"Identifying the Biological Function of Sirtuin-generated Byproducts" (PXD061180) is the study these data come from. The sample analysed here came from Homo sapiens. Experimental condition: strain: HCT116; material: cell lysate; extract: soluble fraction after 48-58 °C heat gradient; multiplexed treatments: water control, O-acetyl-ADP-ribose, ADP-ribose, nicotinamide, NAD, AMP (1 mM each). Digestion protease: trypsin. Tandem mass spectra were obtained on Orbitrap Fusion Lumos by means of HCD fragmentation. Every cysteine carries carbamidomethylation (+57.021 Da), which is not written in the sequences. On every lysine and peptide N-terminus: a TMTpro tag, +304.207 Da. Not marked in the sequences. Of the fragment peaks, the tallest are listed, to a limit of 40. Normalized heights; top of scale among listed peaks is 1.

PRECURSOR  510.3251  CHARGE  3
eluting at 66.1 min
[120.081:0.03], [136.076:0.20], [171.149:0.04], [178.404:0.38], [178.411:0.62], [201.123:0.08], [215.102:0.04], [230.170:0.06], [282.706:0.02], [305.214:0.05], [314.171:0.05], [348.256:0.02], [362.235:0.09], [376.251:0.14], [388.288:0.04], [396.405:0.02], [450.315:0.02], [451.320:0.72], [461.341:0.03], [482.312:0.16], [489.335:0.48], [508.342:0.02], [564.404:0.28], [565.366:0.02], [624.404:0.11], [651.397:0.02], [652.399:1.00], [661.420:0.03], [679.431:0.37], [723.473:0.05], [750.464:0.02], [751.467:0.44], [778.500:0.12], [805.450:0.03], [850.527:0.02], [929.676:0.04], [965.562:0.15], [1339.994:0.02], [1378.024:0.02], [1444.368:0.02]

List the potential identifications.
#1 ALYVVDLK - 99%

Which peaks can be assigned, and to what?
immonium Y at 136.076 | VD internal at 215.102 | y2^2 at 282.706 | cleaved tag at 305.214 | VVD internal at 314.171 | a1 at 348.256 | b1 at 376.251 | y1 at 451.320 | a2 at 461.341 | b2 at 489.335 | y2 at 564.404 | a3 at 624.404 | b3 at 652.399 | y3-H2O at 661.420 | y3 at 679.431 | a4 at 723.473 | b4 at 751.467 | y4 at 778.500 | b5 at 850.527 | b6 at 965.562

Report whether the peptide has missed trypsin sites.
The peptide contains none.

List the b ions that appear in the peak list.
b1, b2, b3, b4, b5 and b6.

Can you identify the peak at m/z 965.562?
Ion b6 is the peak at m/z 965.562: the first 6 residues (ALYVVD), charge 1+.

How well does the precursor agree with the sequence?
With a calculated m/z of 510.3247, the error comes to +0.9 ppm.